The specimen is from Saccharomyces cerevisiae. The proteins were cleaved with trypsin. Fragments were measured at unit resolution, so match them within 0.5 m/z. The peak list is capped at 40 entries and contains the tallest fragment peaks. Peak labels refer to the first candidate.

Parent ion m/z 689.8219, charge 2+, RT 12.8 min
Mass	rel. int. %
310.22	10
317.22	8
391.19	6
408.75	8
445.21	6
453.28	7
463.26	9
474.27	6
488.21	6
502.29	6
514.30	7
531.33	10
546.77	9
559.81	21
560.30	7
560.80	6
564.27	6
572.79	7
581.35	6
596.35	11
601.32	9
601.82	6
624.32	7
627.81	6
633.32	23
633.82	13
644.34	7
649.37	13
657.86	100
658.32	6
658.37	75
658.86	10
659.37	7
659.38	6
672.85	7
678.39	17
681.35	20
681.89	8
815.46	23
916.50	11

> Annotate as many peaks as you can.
[(531.33, "y4"), (678.39, "y5"), (815.46, "y6"), (916.50, "y7"), (502.29, "y8++"), (559.81, "y9++"), (633.32, "y10++"), (463.26, "b4"), (564.27, "b5"), (514.30, "y4-NH3"), (445.21, "b4-H2O")]

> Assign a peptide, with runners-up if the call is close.
1. LM(ox)DSTHFNEIR (99%)

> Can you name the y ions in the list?
y4, y5, y6, y7, y8, y9 and y10.